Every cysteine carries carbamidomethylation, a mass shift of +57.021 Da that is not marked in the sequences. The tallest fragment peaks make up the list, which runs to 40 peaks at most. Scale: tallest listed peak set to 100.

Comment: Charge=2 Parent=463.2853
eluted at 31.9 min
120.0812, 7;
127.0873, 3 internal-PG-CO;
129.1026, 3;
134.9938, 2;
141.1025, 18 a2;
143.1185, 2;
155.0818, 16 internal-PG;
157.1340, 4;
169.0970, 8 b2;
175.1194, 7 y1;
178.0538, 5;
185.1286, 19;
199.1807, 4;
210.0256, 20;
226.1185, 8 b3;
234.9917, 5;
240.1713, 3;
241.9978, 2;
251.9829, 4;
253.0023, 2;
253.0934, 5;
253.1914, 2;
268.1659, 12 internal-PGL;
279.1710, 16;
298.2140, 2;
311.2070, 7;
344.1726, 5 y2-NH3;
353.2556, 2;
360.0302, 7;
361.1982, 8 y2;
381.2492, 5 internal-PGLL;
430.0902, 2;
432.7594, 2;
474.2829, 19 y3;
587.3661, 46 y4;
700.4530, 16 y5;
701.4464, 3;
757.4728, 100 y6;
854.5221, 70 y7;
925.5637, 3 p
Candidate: APGLLIWR
Match probability: 0.99
Error: +1.6 ppm
Matched intensity: 73%
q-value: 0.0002
Species: Acanthamoeba castellanii
Neutral mass: 924.556 Da

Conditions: Sample origin: Acanthamoeba castellanii str. Neff. Sample conditions: strain: Neff; material: purified mature cyst walls. Proteins were subjected to digestion with trypsin.